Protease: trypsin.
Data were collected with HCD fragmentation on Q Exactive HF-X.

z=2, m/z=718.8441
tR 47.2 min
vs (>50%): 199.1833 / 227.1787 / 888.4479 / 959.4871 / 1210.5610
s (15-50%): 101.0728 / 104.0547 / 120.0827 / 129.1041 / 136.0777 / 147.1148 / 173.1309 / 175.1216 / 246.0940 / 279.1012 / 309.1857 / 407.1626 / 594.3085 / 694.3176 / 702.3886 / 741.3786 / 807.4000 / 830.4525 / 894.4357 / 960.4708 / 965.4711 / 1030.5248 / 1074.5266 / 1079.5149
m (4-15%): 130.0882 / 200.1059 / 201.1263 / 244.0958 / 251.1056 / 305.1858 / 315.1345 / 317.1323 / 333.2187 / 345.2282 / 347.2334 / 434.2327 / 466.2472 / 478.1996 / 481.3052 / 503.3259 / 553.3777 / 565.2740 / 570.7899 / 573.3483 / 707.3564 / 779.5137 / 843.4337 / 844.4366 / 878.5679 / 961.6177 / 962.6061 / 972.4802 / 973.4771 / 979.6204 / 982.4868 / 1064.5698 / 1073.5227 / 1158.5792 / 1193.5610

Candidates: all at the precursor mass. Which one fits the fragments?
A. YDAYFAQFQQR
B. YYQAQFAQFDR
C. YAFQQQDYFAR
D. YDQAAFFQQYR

The peptide is YDQAAFFQQYR (D).

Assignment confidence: very strong
Marked peaks:
  101.0728 imm(Q)
  120.0827 imm(F)
  136.0777 imm(Y)
  175.1216 y1
  251.1056 a2
  279.1012 b2
  315.1345 DQA internal
  407.1626 b3
  466.2472 y3
  478.1996 b4
  594.3085 y4
  741.3786 y5
  888.4479 y6
  959.4871 y7
  1030.5248 y8
  1158.5792 y9
Apparently also in the isolation window: LIMNASIEMEGTK, charge 2, m/z 718.87; its peaks: y1 147.1148, b2 227.1787, y3 305.1858, y4 434.2327, y5 565.2740, y6 694.3176, y7 807.4000, y8 894.4357, y9 965.4711, y10 1079.5149, y11 1210.5610